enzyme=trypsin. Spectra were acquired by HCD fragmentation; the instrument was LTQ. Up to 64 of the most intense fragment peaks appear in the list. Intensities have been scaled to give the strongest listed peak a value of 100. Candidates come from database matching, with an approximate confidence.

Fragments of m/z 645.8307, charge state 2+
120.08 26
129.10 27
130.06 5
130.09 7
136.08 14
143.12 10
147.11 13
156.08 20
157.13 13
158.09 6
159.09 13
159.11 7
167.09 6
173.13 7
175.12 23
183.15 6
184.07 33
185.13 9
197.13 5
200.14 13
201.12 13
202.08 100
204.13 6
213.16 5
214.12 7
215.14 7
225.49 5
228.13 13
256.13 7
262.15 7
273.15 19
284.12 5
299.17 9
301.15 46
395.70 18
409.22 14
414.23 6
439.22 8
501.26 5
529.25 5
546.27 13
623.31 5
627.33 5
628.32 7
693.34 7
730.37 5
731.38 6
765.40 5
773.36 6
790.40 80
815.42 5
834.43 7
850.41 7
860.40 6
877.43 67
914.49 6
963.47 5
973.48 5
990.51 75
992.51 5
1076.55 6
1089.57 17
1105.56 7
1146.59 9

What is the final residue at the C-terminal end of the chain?
Arginine, written R.

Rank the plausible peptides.
- (cam)-SGVLSPFHFSR, probability 0.90

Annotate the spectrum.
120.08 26 imm(F)
129.10 27 none
130.06 5 none
130.09 7 none
136.08 14 none
143.12 10 none
147.11 13 none
156.08 20 none
157.13 13 none
158.09 6 y1-NH3
159.09 13 none
159.11 7 none
167.09 6 none
173.13 7 LS-CO internal
175.12 23 y1
183.15 6 none
184.07 33 b2-H2O
185.13 9 none
197.13 5 none
200.14 13 none
201.12 13 LS internal
202.08 100 b2
204.13 6 none
213.16 5 VL internal
214.12 7 none
215.14 7 none
225.49 5 none
228.13 13 none
256.13 7 none
262.15 7 y2
273.15 19 a3
284.12 5 none
299.17 9 none
301.15 46 b3
395.70 18 y6 2+
409.22 14 y3
414.23 6 b4
439.22 8 y7 2+
501.26 5 b5
529.25 5 y4-NH3
546.27 13 y4
623.31 5 none
627.33 5 none
628.32 7 none
693.34 7 y5
730.37 5 none
731.38 6 none
765.40 5 none
773.36 6 y6-NH3
790.40 80 y6
815.42 5 none
834.43 7 none
850.41 7 none
860.40 6 y7-NH3
877.43 67 y7
914.49 6 none
963.47 5 none
973.48 5 y8-NH3
990.51 75 y8
992.51 5 none
1076.55 6 none
1089.57 17 y9
1105.56 7 none
1146.59 9 y10